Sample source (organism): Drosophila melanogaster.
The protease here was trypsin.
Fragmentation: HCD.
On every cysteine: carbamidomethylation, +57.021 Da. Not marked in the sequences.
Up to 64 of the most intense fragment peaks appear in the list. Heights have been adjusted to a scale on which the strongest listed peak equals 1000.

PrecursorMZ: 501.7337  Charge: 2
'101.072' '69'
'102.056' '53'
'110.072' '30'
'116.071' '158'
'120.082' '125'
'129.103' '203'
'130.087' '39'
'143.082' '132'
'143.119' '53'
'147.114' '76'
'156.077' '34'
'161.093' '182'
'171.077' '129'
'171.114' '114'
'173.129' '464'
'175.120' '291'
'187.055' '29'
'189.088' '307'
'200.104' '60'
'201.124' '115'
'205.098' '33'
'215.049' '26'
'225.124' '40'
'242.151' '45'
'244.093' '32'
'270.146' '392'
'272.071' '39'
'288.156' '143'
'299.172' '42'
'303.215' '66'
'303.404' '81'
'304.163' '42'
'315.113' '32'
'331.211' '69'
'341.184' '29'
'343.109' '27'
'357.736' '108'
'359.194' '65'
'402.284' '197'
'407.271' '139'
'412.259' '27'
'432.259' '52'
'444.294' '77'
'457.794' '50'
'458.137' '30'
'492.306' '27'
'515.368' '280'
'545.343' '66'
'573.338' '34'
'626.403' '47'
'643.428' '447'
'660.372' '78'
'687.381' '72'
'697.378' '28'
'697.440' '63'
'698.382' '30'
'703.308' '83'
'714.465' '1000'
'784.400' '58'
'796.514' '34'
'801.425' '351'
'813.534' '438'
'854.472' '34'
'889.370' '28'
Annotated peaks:
imm(E) 102.06
imm(H) 110.07
a2 143.12
y1 156.08
b2 171.11
y6 703.31
y8 889.37
Peptide matches:
1. LGEPSEYAH [very low]